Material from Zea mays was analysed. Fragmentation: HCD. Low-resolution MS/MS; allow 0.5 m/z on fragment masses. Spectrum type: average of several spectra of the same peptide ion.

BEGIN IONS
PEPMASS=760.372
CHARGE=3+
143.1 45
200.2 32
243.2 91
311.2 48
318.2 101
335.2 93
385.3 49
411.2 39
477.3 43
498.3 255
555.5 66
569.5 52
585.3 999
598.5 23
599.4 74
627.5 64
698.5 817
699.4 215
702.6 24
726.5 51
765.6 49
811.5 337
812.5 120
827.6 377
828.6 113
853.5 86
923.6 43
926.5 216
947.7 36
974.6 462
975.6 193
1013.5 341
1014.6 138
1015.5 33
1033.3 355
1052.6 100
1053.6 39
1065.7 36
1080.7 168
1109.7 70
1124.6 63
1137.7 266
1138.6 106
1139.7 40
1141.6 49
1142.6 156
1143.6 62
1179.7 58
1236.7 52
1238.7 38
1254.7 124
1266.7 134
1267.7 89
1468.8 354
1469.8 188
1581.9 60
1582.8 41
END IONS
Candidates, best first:
1. TLLDRVEFYESDLLSYC[Carbamidomethyl]R (confident)
Modified residues: carbamidomethylation on C17; Formula: C101H155N25O33S; Intensity explained: 80%; From protein: Methionine S-methyltransferase (MMT1, Q8W519); Organism: Zea mays; Residues whose order the peaks leave open: T1-L2, L3-R5, V6-E7, C17-R18
Marked peaks:
m/z 318.2: y2-NH3
m/z 335.2: y2
m/z 498.3: y3
m/z 569.5: b9 2+
m/z 585.3: y4
m/z 599.4: b5
m/z 698.5: y5 or b6
m/z 811.5: y6
m/z 812.5: y6 isotope
m/z 827.6: b7
m/z 828.6: b7 isotope
m/z 926.5: y7
m/z 974.6: b8
m/z 975.6: b8 isotope
m/z 1013.5: y8
m/z 1014.6: y8 isotope
m/z 1033.3: y16 2+
m/z 1080.7: y17-H2O 2+
m/z 1124.6: y9-H2O
m/z 1137.7: b9
m/z 1138.6: b9 isotope
m/z 1142.6: y9
m/z 1143.6: y9 isotope
m/z 1266.7: b10
m/z 1267.7: b10 isotope
m/z 1468.8: b12
m/z 1469.8: b12 isotope
m/z 1581.9: b13
m/z 1582.8: b13 isotope